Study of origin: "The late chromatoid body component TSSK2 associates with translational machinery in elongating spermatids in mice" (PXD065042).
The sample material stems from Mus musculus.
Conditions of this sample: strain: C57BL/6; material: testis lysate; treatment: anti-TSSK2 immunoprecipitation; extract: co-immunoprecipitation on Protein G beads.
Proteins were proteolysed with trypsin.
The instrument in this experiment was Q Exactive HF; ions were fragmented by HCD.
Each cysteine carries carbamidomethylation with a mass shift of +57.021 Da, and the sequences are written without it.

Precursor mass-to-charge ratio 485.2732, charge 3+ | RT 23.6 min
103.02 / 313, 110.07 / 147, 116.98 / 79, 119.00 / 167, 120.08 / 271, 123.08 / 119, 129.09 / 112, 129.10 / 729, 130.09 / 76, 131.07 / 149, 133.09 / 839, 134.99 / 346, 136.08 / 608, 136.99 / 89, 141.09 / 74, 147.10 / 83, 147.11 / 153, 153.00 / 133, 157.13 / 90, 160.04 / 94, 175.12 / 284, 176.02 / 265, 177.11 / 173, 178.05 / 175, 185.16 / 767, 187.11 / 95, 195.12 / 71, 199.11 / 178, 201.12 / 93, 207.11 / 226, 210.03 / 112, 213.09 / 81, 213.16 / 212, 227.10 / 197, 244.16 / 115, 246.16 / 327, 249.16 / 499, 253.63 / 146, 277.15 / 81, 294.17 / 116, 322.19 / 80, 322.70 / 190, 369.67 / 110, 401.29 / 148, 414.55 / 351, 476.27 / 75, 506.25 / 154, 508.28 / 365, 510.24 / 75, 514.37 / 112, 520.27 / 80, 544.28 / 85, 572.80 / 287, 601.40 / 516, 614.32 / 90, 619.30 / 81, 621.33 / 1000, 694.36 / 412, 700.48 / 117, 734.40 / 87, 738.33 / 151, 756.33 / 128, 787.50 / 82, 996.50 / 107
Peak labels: {"y1": 175.12, "a2": 185.16, "b2": 213.16, "y2": 246.16, "y5++": 322.70, "y10+++": 414.55, "y8++": 508.28, "y9++": 572.80, "y10++": 621.33}
Match: VLPELEEIREAR
Chance of being right: 99%
Close rivals: none
Monoisotopic mass: 1452.7936 Da
Error: +2.8 ppm
Intensity explained: 27%
Backbone bonds with an ion: 6 of 11
Protein: Spectrin alpha chain, erythrocytic 1 (Spta1, P08032)
Protein positions: 105-116
Species: Mus musculus
Measured neutral mass: 1452.798 Da
Residues whose order the peaks leave open: V1-L2, L5-E7, I8-E10